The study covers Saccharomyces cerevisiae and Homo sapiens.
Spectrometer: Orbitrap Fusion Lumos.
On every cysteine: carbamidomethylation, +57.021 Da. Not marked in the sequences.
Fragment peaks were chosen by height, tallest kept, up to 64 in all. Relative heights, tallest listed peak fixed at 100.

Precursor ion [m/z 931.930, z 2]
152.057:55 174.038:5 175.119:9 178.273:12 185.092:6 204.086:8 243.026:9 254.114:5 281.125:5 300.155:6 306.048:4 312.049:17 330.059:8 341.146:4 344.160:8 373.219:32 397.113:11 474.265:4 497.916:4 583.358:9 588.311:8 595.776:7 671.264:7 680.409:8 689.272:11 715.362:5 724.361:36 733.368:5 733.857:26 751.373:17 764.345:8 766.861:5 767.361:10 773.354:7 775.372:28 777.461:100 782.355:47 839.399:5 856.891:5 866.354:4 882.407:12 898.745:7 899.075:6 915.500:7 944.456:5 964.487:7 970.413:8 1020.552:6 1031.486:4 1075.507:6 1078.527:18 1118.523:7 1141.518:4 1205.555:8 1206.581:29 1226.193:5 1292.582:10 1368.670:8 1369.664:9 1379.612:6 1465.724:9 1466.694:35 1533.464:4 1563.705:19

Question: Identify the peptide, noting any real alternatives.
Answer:
* ADIPSSSSSSS(ph)PPPLPTR | 95%

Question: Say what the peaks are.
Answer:
175.12 → y1
185.09 → internal PS
300.16 → b3
373.22 → y3
583.36 → y5
680.41 → y6
733.37 → y15-H3PO4++
773.35 → y15-H2O++
777.46 → y7
782.36 → y15++
944.46 → y8
1020.55 → y10-H3PO4
1031.49 → y9
1118.52 → y10
1205.56 → y11
1292.58 → y12
1368.67 → y14-H3PO4
1369.66 → y14-H3PO4 M+1
1379.61 → y13
1465.72 → y15-H3PO4
1563.71 → y15

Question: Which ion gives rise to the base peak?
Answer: The identity of the m/z 777.461 peak is y7: the last 7 residues (PPPLPTR), charge 1+.

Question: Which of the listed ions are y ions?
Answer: y1, y3, y5, y6, y7, y8, y9, y10, y11, y12, y13 and y15.

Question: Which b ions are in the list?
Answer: b3.

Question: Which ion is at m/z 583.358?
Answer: Ion y5 is the peak at m/z 583.358: the last 5 residues (PLPTR), charge 1+.